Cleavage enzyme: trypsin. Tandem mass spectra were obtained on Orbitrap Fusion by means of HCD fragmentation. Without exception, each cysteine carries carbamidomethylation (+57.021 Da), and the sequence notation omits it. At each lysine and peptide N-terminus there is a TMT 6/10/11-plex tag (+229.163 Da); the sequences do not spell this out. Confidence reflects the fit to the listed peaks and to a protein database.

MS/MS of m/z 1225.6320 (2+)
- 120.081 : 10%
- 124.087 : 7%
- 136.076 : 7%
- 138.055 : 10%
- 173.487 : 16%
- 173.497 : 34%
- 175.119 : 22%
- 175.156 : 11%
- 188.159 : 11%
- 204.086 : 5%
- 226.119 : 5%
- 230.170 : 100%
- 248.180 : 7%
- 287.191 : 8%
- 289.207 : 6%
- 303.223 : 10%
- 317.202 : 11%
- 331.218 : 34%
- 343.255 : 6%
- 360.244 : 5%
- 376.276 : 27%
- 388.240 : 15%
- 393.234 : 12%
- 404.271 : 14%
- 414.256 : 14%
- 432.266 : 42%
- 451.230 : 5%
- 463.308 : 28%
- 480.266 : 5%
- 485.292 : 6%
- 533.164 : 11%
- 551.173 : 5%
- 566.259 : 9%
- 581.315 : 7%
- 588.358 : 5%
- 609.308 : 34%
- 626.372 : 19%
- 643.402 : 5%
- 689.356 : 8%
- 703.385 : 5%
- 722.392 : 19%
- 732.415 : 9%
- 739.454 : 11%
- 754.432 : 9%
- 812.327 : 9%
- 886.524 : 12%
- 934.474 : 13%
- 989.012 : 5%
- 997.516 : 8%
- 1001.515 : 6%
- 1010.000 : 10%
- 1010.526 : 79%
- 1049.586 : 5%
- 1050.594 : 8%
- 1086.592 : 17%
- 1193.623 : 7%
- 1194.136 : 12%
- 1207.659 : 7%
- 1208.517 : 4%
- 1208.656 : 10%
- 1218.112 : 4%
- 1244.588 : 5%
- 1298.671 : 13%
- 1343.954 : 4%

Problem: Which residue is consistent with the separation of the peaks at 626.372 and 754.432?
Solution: The spacing comes out at 128.060. That corresponds to glutamine (Q), residue mass 128.059.

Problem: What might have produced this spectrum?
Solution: TTPPQQDMDGTYFLYSK
Match confidence: 0.90
Could also be: none

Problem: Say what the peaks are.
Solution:
230.170: cleaved tag
432.266: b2
331.218: b1
463.308: y2
376.276: y1
626.372: b4
404.271: a2
414.256: b2-H2O
886.524: y5
739.454: y4
120.081: Imm-F
303.223: a1
1208.656: y8 13C
566.259: internal PPQQD
754.432: b5
997.516: b7
136.076: Imm-Y
1207.659: y8
451.230: internal PPQQ
1049.586: y6

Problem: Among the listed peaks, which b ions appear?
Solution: b1, b2, b4, b5 and b7.

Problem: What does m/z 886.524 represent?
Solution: It is y5 at m/z 886.524: the last 5 residues (FLYSK), charge 1+.

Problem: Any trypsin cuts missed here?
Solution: None were missed.

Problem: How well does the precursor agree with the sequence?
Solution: The error is +10.3 ppm relative to the theoretical m/z of 1225.6193.